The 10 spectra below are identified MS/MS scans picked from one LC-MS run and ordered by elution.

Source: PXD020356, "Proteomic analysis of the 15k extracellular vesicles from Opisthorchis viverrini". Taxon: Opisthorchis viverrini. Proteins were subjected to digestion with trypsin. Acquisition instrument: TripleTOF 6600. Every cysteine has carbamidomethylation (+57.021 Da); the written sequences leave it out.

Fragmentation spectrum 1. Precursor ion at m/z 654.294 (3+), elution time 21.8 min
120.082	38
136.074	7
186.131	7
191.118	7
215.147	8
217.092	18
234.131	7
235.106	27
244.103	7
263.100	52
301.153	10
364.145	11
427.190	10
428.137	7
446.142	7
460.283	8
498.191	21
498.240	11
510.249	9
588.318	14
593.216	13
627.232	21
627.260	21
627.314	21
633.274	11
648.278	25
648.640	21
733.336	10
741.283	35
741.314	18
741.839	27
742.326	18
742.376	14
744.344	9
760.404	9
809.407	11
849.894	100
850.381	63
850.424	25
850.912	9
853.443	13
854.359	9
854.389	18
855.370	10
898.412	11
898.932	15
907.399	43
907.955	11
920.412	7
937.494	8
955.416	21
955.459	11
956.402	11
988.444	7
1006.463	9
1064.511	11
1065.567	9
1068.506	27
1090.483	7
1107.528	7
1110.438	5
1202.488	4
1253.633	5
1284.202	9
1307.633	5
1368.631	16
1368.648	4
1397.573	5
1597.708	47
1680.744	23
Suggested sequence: FDTDNDGKITLNEYCR
Confidence in the match: very high, 99%
Identified fragments: 627.260 y4, 741.283 y5, 854.389 y6, 955.416 y7, 1068.506 y8, 1253.633 y10, 627.314 y10²⁺, 1368.648 y11, 741.839 y12²⁺, 1597.708 y13, 849.894 y14²⁺, 907.399 y15²⁺, 263.100 b2, 364.145 b3, 593.216 b5, 1006.463 b9, 733.336 y12-NH3²⁺, 1680.744 y14-H2O, 898.412 y15-H2O²⁺, 988.444 b9-H2O, 1090.483 b10-NH3, 235.106 a2, 648.278 parent-H2O³⁺, 120.082 F immonium, 136.074 Y immonium

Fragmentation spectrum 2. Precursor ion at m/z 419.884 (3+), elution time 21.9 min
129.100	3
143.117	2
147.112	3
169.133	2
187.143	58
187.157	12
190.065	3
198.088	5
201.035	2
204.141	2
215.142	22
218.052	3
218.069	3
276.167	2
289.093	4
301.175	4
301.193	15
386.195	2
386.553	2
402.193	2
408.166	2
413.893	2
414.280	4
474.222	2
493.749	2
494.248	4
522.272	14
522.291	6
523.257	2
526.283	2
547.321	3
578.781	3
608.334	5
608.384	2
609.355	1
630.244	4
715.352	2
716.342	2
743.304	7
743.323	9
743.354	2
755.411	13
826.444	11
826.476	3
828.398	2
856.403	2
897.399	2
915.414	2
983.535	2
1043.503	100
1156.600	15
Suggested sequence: TLGCAFGHLPGK
Confidence in the match: very high, 99%
Identified fragments: 147.112 y1, 276.167 y5²⁺, 755.411 y7, 826.444 y8, 493.749 y9²⁺, 1043.503 y10, 1156.600 y11, 215.142 b2, 187.143 a2, 289.093 internal GCA

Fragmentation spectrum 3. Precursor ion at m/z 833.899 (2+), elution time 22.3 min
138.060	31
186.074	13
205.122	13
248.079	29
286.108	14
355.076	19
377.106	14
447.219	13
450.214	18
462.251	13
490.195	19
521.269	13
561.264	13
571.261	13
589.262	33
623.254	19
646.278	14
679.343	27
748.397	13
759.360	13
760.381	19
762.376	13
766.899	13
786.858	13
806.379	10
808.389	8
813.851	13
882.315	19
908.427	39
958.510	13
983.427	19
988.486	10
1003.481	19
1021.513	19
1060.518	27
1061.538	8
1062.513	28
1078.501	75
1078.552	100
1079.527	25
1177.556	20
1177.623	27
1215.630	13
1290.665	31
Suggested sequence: SCELVGLTQGTATDSK
Confidence in the match: high, 90%
Identified fragments: 450.214 y4, 908.427 y9, 1021.513 y10, 1078.552 y11, 1177.623 y12, 1290.665 y13, 377.106 b3, 490.195 b4, 589.262 b5, 646.278 b6, 759.360 b7, 988.486 b9, 1003.481 y10-H2O, 1060.518 y11-H2O, 571.261 b5-H2O, 561.264 a5

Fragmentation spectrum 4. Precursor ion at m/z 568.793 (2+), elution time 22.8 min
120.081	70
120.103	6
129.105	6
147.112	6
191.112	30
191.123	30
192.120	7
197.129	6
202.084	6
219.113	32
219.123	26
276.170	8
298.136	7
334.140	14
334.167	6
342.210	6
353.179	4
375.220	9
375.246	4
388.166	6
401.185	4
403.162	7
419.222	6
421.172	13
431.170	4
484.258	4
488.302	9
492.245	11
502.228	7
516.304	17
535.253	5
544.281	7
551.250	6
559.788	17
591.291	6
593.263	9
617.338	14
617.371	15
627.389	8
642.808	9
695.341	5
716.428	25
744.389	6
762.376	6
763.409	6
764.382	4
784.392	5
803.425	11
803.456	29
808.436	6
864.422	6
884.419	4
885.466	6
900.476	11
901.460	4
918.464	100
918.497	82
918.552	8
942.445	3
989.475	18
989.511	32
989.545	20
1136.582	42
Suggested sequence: FADSVELVEK
Confidence in the match: very high, 99%
Identified fragments: 147.112 y1, 375.220 y3, 488.302 y4, 617.338 y5, 716.428 y6, 803.456 y7, 918.464 y8, 989.511 y9, 219.113 b2, 334.140 b3, 421.172 b4, 762.376 b7, 900.476 y8-H2O, 901.460 y8-NH3, 403.162 b4-H2O, 502.228 b5-H2O, 559.788 parent-H2O²⁺, 1136.582 parent, 120.081 F immonium

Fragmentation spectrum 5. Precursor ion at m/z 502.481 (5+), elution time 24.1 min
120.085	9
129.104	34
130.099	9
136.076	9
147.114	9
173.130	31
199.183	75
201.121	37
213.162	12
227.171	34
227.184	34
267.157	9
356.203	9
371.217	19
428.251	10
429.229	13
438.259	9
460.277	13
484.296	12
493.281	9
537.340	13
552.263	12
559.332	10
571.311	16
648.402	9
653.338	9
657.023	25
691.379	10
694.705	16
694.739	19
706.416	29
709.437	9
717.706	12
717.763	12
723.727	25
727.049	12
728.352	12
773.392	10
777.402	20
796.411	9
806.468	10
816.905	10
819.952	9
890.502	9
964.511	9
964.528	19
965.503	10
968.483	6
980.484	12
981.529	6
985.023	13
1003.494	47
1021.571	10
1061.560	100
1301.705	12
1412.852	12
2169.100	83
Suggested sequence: LLLSLDNTHAQIKPPAGSDVYKK
Confidence in the match: high, 90%
Identified fragments: 147.114 y1, 537.340 y4, 796.411 y7, 964.511 y9, 1061.560 y10, 819.952 y15²⁺, 985.023 y18²⁺, 694.705 y19³⁺, 2169.100 y20, 723.727 y20³⁺, 227.171 b2, 1301.705 b12-H2O, 199.183 a2, 136.076 Y immonium

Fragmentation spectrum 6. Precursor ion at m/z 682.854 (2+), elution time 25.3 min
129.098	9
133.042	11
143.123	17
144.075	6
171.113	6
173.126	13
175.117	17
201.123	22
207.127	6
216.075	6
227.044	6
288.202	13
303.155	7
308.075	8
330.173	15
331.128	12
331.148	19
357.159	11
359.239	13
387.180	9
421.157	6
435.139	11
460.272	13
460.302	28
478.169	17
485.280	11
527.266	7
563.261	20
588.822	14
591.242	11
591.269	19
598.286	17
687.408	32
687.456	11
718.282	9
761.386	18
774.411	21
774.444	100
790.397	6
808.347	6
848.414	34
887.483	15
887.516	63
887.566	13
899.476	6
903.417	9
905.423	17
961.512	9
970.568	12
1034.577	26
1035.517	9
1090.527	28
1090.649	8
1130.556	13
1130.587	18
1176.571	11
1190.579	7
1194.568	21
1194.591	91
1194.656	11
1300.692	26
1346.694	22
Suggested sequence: AVCM(+15.99)LSNLTAIR
Confidence in the match: very high, 99%
Identified fragments: 175.117 y1, 288.202 y2, 359.239 y3, 687.408 y6, 774.444 y7, 887.516 y8, 1034.577 y9, 1194.591 y10, 171.113 b2, 331.148 b3, 478.169 b4, 591.269 b5, 905.423 b8, 1190.579 b11, 970.568 y9-CH4SO, 1176.571 y10-H2O, 527.266 b5-CH4SO, 201.123 internal LS, 308.075 internal CM(+15.99), 421.157 internal CM(+15.99)L, 133.042 C(cam) immonium

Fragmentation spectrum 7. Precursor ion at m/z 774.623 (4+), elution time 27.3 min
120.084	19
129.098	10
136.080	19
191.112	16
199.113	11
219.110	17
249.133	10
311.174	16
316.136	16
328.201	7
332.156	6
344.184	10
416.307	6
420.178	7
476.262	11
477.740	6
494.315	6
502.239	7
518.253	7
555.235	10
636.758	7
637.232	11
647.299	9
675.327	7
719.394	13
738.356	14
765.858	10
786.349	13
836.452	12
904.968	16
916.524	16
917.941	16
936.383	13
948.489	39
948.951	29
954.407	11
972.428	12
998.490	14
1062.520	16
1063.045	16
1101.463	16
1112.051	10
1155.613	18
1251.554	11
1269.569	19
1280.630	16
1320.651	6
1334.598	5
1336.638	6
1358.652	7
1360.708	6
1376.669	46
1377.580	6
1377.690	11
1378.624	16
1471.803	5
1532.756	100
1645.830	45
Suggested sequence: AFSTESYSVEVSYLGVQDEDTDKELKR
Confidence in the match: high, 90%
Identified fragments: 1376.669 y11, 738.356 y12²⁺, 1532.756 y13, 1645.830 y14, 904.968 y15²⁺, 948.489 y16²⁺, 1062.520 y18²⁺, 1112.051 y19²⁺, 1280.630 y22²⁺, 219.110 b2, 972.428 b9, 1101.463 b10, 1358.652 y11-H2O, 1336.638 y23-NH3²⁺, 954.407 b9-H2O, 1269.569 b12-H2O, 120.084 F immonium

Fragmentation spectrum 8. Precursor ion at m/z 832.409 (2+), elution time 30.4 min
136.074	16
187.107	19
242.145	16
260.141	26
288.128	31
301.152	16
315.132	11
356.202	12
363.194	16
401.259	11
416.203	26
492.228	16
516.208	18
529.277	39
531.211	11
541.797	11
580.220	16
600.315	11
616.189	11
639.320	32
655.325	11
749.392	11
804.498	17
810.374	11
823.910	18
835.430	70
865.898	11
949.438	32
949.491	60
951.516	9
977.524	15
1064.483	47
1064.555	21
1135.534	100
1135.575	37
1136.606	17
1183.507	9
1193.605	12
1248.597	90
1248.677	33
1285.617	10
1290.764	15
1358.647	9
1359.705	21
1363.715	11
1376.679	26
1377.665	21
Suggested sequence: TWQLADNPVFETSR
Confidence in the match: very high, 99%
Identified fragments: 363.194 y3, 639.320 y5, 835.430 y7, 949.491 y8, 1064.483 y9, 1135.534 y10, 1248.597 y11, 1376.679 y12, 529.277 b4, 600.315 b5, 1358.647 y12-H2O, 260.141 a2, 823.910 parent-NH3²⁺

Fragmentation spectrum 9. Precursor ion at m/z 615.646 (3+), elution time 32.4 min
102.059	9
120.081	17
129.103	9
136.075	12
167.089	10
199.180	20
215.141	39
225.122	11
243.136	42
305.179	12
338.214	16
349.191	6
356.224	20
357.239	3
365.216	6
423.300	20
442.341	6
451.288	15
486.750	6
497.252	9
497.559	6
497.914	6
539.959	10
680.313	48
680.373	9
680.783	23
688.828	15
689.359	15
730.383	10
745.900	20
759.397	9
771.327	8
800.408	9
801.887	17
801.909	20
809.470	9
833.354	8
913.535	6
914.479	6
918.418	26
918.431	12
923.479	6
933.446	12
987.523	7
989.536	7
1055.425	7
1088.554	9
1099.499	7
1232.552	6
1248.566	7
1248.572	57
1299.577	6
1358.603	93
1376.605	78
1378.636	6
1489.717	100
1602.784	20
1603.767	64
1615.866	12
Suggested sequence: ELLIQCGIHDVFDSAK
Confidence in the match: high, 90%
Identified fragments: 305.179 y3, 918.431 y8, 1088.554 y10, 1248.566 y11, 1376.605 y12, 688.828 y12²⁺, 1489.717 y13, 1602.784 y14, 801.909 y14²⁺, 243.136 b2, 356.224 b3, 129.103 y1-H2O, 1358.603 y12-H2O, 680.313 y12-NH3²⁺, 225.122 b2-H2O, 451.288 b4-H2O, 215.141 a2, 120.081 F immonium

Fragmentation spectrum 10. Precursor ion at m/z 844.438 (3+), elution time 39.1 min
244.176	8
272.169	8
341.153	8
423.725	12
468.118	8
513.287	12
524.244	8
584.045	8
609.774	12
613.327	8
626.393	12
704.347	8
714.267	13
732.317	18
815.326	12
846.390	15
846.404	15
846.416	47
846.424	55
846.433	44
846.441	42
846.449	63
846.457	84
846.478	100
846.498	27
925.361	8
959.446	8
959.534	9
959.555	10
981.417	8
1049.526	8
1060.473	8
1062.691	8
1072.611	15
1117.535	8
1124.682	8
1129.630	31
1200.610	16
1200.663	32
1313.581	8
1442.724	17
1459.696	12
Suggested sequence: SDEETGITGAVGTLAGLIPSPVYQR
Confidence in the match: high, 90%
Identified fragments: 846.449 y7, 423.725 y7²⁺, 959.534 y8, 1072.611 y9, 1129.630 y10, 1200.663 y11, 732.317 b7, 1060.473 b11, 1459.696 b16, 815.326 b8-H2O